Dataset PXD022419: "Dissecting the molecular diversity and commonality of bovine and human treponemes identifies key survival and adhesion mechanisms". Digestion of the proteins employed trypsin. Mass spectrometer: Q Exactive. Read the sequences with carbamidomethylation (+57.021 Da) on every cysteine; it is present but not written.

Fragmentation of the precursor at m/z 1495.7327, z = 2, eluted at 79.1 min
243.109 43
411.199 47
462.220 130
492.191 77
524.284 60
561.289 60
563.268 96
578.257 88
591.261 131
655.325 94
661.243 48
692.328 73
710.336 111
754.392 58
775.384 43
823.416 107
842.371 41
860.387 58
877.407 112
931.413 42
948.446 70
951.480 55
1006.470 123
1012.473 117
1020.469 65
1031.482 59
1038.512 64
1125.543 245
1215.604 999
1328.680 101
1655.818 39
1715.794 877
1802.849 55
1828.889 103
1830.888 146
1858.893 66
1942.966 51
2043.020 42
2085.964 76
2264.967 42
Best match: AYTNQADLATLLPACYVSSQLFTAEDK (90%)
PTMs: only the fixed ones; Chemical formula: C132H204N32O45S; Monoisotopic mass: 2989.4379 Da; Bonds covered: 12 of 26; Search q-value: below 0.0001; Stretches of unproven order: A1-Q5, A6-L8, T10-L11, P13-V17, A24-K27
Ion assignments: 243.109 (NQ internal), 462.220 (y4+), 492.191 (PACY internal), 563.268 (y5+), 578.257 (b5+), 591.261 (PACYV internal), 692.328 (y6-H2O+), 710.336 (y6+), 823.416 (y7+), 860.387 (b8-NH3+), 877.407 (b8+), 931.413 (b9-NH3+), 948.446 (b9+), 951.480 (y8+), 1031.482 (b10-H2O+), 1038.512 (y9+), 1125.543 (y10+), 1715.794 (y15+), 1828.889 (y16+), 2043.020 (y18+)